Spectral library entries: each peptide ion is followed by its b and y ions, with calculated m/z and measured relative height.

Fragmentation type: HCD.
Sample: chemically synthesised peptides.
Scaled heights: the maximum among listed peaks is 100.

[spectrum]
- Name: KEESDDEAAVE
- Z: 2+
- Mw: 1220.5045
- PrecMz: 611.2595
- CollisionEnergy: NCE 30
peak,Ion m/z,Abund,ion
1,148.060,67,y1
2,247.129,51,y2
3,258.145,2,b2
4,318.166,4,y3
5,387.187,3,b3
6,417.162,7,b7(2+)
7,452.680,18,b8(2+)
8,474.219,3,b4
9,488.199,6,b9(2+)
10,704.273,6,b6
11,833.316,16,b7
12,904.353,39,b8
13,975.390,100,b9
14,1074.459,20,b10

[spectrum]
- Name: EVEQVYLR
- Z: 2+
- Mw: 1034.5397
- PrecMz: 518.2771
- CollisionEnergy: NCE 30
peak,Ion m/z,Abund,ion
1,175.119,41,y1
2,229.118,19,b2
3,288.203,34,y2
4,358.161,3,b3
5,451.266,97,y3
6,550.335,66,y4
7,678.393,63,y5
8,807.436,100,y6
9,906.504,5,y7

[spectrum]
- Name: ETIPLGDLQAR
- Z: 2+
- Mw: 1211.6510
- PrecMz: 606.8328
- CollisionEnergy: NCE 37
peak,Ion m/z,Abund,ion
1,175.119,5,y1
2,231.098,13,b2
3,246.156,2,y2
4,374.215,3,y3
5,435.246,14,y8(2+)
6,487.299,25,y4
7,602.326,5,y5
8,659.347,50,y6
9,772.431,29,y7
10,869.484,100,y8
11,982.568,3,y9

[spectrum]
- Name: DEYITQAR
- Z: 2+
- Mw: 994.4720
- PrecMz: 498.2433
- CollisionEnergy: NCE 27
peak,Ion m/z,Abund,ion
1,175.119,4,y1
2,245.077,73,b2
3,246.156,7,y2
4,294.677,1,y5(2+)
5,374.215,12,y3
6,376.208,9,y6(2+)
7,408.140,33,b3
8,475.262,100,y4
9,521.224,2,b4
10,588.346,63,y5
11,751.410,57,y6

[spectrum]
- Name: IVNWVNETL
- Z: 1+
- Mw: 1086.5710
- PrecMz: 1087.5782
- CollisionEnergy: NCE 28
peak,Ion m/z,Abund,ion
1,213.160,10,b2
2,233.150,4,y2
3,327.203,83,b3
4,362.192,2,y3
5,476.235,7,y4
6,513.282,100,b4
7,575.304,6,y5
8,612.350,40,b5
9,726.393,11,b6
10,761.383,10,y6
11,855.436,32,b7
12,875.426,5,y7
13,956.484,11,b8